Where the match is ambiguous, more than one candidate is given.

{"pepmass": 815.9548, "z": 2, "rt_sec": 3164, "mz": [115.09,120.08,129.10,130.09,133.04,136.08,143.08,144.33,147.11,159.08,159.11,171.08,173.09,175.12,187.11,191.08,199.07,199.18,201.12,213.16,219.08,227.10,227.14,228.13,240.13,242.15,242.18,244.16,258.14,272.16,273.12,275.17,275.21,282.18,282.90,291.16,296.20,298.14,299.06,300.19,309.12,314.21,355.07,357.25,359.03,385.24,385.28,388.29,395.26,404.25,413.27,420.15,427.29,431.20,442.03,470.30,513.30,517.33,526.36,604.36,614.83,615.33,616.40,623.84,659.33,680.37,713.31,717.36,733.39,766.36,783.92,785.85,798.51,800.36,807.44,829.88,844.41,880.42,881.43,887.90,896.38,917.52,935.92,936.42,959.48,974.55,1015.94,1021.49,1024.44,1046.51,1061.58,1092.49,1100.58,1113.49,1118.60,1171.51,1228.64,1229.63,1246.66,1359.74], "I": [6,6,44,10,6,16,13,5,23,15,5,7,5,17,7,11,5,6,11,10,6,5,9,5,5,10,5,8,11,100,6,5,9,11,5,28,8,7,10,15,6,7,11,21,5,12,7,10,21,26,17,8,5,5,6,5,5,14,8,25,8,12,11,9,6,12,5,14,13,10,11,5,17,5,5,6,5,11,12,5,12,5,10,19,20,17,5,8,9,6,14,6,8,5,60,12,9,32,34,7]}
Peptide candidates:
* TGLIQGSGTAEVELKK: 99%
Mods: none; Chemical formula: C70H123N19O25; Calculated mass: 1629.8938 Da; Error: +0.8 ppm; Explained intensity: 44%; Bonds covered: 12 of 15; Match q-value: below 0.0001; Neutral mass: 1629.895 Da; Residues the ladder does not order: T1-G2, T9-E11
Peak annotations: {"b3": 272.16, "y11": 1118.60, "y1-H2O": 129.10, "y12": 1246.66, "y12-NH3": 1229.63, "y1": 147.11, "a4": 357.25, "y9": 974.55, "b2": 159.08, "y4": 517.33, "y10": 1061.58, "b4": 385.24, "y12-H2O(2+) isotope": 615.33, "y13(2+)": 680.37, "y5": 616.40, "y1-NH3": 130.09, "y3": 388.29, "y12-H2O": 1228.64, "y2": 275.21, "y12(2+)": 623.84, "y12-H2O(2+)": 614.83, "y11-H2O": 1100.58, "a3": 244.16, "y13": 1359.74, "internal QGS": 273.12, "y8": 917.52, "b5": 513.30, "prec-NH3(2+)": 807.44, "internal VELK": 470.30}

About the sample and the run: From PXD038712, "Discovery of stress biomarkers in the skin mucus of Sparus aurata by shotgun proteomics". Sample origin: Sparus aurata. Sample conditions: material: skin mucus; treatment: hypoxia. Digestion was done with trypsin. Data acquired on Q Exactive.